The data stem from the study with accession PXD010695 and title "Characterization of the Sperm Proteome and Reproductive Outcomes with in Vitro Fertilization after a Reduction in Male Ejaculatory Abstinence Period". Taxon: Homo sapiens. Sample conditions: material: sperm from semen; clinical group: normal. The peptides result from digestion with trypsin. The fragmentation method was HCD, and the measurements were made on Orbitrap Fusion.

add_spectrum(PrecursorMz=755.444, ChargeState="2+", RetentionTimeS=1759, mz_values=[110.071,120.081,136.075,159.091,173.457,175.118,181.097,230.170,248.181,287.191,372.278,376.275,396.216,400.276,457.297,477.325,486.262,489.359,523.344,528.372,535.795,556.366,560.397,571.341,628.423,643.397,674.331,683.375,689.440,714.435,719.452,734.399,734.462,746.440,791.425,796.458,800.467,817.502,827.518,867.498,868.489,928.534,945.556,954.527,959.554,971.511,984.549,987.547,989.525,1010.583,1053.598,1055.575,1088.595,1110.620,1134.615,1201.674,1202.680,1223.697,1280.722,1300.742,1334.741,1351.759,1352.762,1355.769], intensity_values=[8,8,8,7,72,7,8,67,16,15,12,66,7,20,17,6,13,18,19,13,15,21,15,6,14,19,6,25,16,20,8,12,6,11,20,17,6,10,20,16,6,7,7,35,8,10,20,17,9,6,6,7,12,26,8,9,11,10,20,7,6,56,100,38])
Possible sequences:
- [TMT6plex]-GLGVSALC[Carbamidomethyl]FK[TMT6plex] (99%)
Modified residues: a TMT 6/10/11-plex tag on the N-terminus, carbamidomethylation on C8 and a TMT 6/10/11-plex tag on K10; Elemental formula: C63[13C]8H118N14[15N]2O17S; Explained intensity: 44%; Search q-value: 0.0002; Protein's organism: Homo sapiens
Identified fragments: 376.28 is y1 +K[TMT6plex], 523.34 is y2 +F, 683.38 is y3 +C[Carbamidomethyl], 796.46 is y4 +L, 867.50 is y5 +A, 954.53 is y6 +S, 1053.60 is y7 +V, 1110.62 is y8 +G, 1223.70 is y9 +L, 287.19 is b1 +[TMT6plex]-G, 400.28 is b2 +L, 457.30 is b3 +G, 556.37 is b4 +V, 643.40 is b5 +S, 714.44 is b6 +A, 827.52 is b7 +L, 987.55 is b8 +C[Carbamidomethyl], 1134.62 is b9 +F, 372.28 is a2, 528.37 is a4, 959.55 is a8, 746.44 is precursor-18^2+, 120.08 is imm F, 230.17 is intact tag